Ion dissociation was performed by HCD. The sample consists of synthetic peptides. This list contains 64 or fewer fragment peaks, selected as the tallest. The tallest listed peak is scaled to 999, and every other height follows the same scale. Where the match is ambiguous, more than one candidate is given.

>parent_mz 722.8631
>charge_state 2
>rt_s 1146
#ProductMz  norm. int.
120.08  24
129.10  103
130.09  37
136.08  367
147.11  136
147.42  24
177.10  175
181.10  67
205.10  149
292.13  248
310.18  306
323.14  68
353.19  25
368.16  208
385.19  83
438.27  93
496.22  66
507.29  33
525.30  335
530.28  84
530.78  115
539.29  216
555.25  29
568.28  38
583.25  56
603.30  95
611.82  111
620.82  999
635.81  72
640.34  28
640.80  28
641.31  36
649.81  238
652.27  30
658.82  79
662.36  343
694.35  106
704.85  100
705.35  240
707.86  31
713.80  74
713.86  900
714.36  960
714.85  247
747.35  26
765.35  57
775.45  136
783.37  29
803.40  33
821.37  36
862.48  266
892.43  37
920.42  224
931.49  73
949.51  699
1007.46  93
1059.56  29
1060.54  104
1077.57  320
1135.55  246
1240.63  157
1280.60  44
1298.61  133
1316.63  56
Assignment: GFYQSSIHSKYK
Est. probability: 99%
Molecular formula: C67H97N17O19
Calculated mass: 1443.7147 Da
Mass error: -2.1 ppm
Explained intensity: 86%
Backbone bonds with an ion: 11 of 11
Measured neutral mass: 1443.712 Da
Order taken from the database: none
Ions assigned: 120.08 -> imm F | 129.10 -> y1-H2O | 130.09 -> y1-NH3 | 136.08 -> imm Y | 147.11 -> y1 | 177.10 -> a2 | 205.10 -> b2 | 292.13 -> internal-YQ | 310.18 -> y2 | 353.19 -> internal-HSK | 368.16 -> b3 | 438.27 -> y3 | 496.22 -> b4 | 507.29 -> y4-H2O | 525.30 -> y4 | 530.28 -> y9-H2O(2+) | 530.78 -> y9-NH3(2+) | 539.29 -> y9(2+) | 555.25 -> a5 | 568.28 -> b10(2+) | 583.25 -> b5 | 611.82 -> y10-H2O(2+) | 620.82 -> y10(2+) | 640.80 -> b11-H2O(2+) | 641.31 -> b11-H2O(2+) 13C | 649.81 -> b11(2+) | 652.27 -> b6-H2O | 662.36 -> y5 | 694.35 -> y11(2+) | 713.86 -> p-H2O(2+) | 714.36 -> p-H2O(2+) 13C | 765.35 -> b7-H2O | 775.45 -> y6 | 783.37 -> b7 | 862.48 -> y7 | 892.43 -> a8 | 920.42 -> b8 | 949.51 -> y8 | 1007.46 -> b9 | 1059.56 -> y9-H2O | 1060.54 -> y9-NH3 | 1077.57 -> y9 | 1135.55 -> b10 | 1240.63 -> y10 | 1280.60 -> b11-H2O | 1298.61 -> b11